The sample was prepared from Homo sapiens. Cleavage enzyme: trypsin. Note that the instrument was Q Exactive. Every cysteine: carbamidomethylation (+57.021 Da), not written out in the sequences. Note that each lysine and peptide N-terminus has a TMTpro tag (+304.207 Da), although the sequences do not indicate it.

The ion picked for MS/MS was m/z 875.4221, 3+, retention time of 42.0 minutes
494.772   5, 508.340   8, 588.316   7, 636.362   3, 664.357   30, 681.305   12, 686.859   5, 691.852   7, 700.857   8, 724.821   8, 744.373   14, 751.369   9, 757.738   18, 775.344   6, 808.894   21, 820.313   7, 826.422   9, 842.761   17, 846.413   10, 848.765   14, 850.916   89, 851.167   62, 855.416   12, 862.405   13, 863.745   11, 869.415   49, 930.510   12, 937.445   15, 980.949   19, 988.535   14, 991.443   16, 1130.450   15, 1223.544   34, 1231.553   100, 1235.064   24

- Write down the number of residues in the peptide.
  Residue count: 18.

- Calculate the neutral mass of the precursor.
  M = (m/z − 1.00728) × 3 = 2623.244 Da.

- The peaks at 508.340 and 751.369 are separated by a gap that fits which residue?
  The two peaks differ by 243.029; this matches tyrosine (Y) with phosphorylation, residue mass 243.030.

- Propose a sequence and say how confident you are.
  GSSQPNLSTSHSEQEY[+79.9663]GK
ID confidence: confident, 99%

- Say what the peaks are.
  y2 at 508.340; y3 at 751.369; y8++ at 681.305; y9++ at 724.821; y10++ at 775.344; y14++ at 980.949; b4 at 664.357; b7 at 988.535; b11++ at 700.857; b12++ at 744.373; b13++ at 808.894; b15++ at 937.445; y4-H2O at 862.405; y5-NH3 at 991.443; b11-H2O++ at 691.852; a4 at 636.362; precursor-H3PO4+++ at 842.761; precursor-H2O+++ at 869.415